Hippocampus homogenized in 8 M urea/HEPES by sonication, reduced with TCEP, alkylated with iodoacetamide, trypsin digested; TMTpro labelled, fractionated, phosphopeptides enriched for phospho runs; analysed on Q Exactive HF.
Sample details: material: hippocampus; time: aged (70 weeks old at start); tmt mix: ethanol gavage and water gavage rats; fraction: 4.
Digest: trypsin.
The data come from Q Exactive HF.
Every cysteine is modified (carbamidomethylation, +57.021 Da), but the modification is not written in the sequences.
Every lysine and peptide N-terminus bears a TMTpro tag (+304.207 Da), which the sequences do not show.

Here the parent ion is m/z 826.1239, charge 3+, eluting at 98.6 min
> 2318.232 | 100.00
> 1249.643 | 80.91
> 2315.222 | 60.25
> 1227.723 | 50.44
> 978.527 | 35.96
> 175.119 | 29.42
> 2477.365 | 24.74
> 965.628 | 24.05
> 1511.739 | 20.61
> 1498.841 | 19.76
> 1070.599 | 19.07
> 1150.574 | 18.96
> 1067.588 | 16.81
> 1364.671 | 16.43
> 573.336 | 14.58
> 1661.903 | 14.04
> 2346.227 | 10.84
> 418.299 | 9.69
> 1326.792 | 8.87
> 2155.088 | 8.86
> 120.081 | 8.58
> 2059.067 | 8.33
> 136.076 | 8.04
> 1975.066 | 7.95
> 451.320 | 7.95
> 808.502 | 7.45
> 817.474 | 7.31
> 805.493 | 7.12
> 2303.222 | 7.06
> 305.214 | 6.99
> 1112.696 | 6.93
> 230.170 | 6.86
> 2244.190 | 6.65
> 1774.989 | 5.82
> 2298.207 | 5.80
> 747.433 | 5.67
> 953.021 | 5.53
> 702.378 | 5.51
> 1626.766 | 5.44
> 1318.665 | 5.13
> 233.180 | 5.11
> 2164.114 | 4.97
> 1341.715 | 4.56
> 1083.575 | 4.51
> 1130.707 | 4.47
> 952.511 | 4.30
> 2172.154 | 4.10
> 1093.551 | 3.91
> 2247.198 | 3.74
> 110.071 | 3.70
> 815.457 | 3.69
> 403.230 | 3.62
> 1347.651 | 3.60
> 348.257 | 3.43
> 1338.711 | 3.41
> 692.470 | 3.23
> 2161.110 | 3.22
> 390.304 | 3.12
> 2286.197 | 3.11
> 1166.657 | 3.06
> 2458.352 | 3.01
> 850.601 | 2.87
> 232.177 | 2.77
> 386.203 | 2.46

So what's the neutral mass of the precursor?
Mass (neutral) 2475.350 Da, computed as (m/z − 1.00728) × 3.

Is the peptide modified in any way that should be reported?
Yes, this peptide carries deamidation on N5.

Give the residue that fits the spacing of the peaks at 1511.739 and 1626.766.
They sit 115.027 apart, and that matches aspartate (D) (residue mass 115.027).

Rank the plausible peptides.
LKDFN(deam)VGDYIEAVLDR
Chance of being right: 0.99

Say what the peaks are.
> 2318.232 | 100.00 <n/a>
> 1249.643 | 80.91 <y11>
> 2315.222 | 60.25 <n/a>
> 1227.723 | 50.44 <b5>
> 978.527 | 35.96 <y8>
> 175.119 | 29.42 <y1>
> 2477.365 | 24.74 <n/a>
> 965.628 | 24.05 <b3>
> 1511.739 | 20.61 <y13>
> 1498.841 | 19.76 <b8>
> 1070.599 | 19.07 <n/a>
> 1150.574 | 18.96 <y10>
> 1067.588 | 16.81 <n/a>
> 1364.671 | 16.43 <y12>
> 573.336 | 14.58 <y5>
> 1661.903 | 14.04 <b9>
> 2346.227 | 10.84 <n/a>
> 418.299 | 9.69 <b1>
> 1326.792 | 8.87 <b6>
> 2155.088 | 8.86 <n/a>
> 120.081 | 8.58 <F immonium>
> 2059.067 | 8.33 <y15>
> 136.076 | 8.04 <Y immonium>
> 1975.066 | 7.95 <b12>
> 451.320 | 7.95 <n/a>
> 808.502 | 7.45 <n/a>
> 817.474 | 7.31 <n/a>
> 805.493 | 7.12 <n/a>
> 2303.222 | 7.06 <n/a>
> 305.214 | 6.99 <cleaved tag>
> 1112.696 | 6.93 <b4>
> 230.170 | 6.86 <n/a>
> 2244.190 | 6.65 <n/a>
> 1774.989 | 5.82 <b10>
> 2298.207 | 5.80 <n/a>
> 747.433 | 5.67 <n/a>
> 953.021 | 5.53 <n/a>
> 702.378 | 5.51 <y6>
> 1626.766 | 5.44 <y14>
> 1318.665 | 5.13 <n/a>
> 233.180 | 5.11 <n/a>
> 2164.114 | 4.97 <n/a>
> 1341.715 | 4.56 <n/a>
> 1083.575 | 4.51 <n/a>
> 1130.707 | 4.47 <n/a>
> 952.511 | 4.30 <b11^2>
> 2172.154 | 4.10 <n/a>
> 1093.551 | 3.91 <y9>
> 2247.198 | 3.74 <n/a>
> 110.071 | 3.70 <n/a>
> 815.457 | 3.69 <y7>
> 403.230 | 3.62 <y3>
> 1347.651 | 3.60 <y12-NH3>
> 348.257 | 3.43 <n/a>
> 1338.711 | 3.41 <n/a>
> 692.470 | 3.23 <n/a>
> 2161.110 | 3.22 <n/a>
> 390.304 | 3.12 <a1>
> 2286.197 | 3.11 <n/a>
> 1166.657 | 3.06 <n/a>
> 2458.352 | 3.01 <n/a>
> 850.601 | 2.87 <b2>
> 232.177 | 2.77 <n/a>
> 386.203 | 2.46 <y3-NH3>

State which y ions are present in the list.
y1, y3, y5, y6, y7, y8, y9, y10, y11, y12, y13, y14 and y15.

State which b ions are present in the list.
b1, b2, b3, b4, b5, b6, b8, b9, b10, b11 and b12.

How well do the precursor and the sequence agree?
The m/z should be 826.1242 in theory, so the error is -0.3 ppm.

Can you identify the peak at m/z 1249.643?
The annotation at m/z 1249.643 is y11, which stands for the last 11 residues (VGDYIEAVLDR), charge 1+.